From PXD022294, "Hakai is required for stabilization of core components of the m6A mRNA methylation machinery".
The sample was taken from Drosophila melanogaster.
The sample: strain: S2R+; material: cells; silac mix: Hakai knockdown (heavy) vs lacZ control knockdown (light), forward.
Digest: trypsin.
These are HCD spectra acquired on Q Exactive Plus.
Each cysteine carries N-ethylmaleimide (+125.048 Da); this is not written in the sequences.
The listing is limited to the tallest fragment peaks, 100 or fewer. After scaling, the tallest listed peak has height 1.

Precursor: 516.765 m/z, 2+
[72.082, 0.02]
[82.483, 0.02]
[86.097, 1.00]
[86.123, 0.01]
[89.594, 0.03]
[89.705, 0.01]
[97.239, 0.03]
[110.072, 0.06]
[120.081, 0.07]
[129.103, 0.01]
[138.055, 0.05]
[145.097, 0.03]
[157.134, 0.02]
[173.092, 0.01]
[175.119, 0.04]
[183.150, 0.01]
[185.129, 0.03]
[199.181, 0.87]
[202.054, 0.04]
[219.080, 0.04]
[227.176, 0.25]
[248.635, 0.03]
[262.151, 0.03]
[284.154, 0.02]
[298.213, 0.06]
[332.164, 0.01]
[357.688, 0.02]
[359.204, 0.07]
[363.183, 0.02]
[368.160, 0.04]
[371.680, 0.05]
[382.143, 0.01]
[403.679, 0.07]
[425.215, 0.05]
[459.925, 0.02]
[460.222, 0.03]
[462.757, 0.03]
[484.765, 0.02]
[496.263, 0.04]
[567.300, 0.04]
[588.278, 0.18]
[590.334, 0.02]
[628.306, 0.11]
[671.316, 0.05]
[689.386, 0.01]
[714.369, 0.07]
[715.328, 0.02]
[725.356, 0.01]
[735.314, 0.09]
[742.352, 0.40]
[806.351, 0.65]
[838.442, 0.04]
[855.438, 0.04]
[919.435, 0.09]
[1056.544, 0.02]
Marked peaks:
  175.119 y1
  262.151 y2
  425.215 y3
  588.278 y4
  735.314 y5
  368.160 y5++
  806.351 y6
  403.679 y6++
  919.435 y7
  460.222 y7++
  227.176 b2
  298.213 b3
  671.316 y5-CH4SO
  742.352 y6-CH4SO
  371.680 y6-CH4SO++
  855.438 y7-CH4SO
  199.181 a2
  484.765 prec-CH4SO++
  157.134 internal-IA-CO
  185.129 internal-IA
  219.080 internal-AM[+15.9949]
  332.164 internal-IAM[+15.9949]
  382.143 internal-AM[+15.9949]Y
  86.097 L/I immonium
Putative peptide: IIAM[+15.9949]YYSR
Probability: 0.99
Modified residues: oxidation on M4
Bond coverage: 7 of 7
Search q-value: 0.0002
Protein match: GH11341p (Rpn5, Q9V3Z4)
Organism: Drosophila melanogaster
Measured neutral mass: 1031.515 Da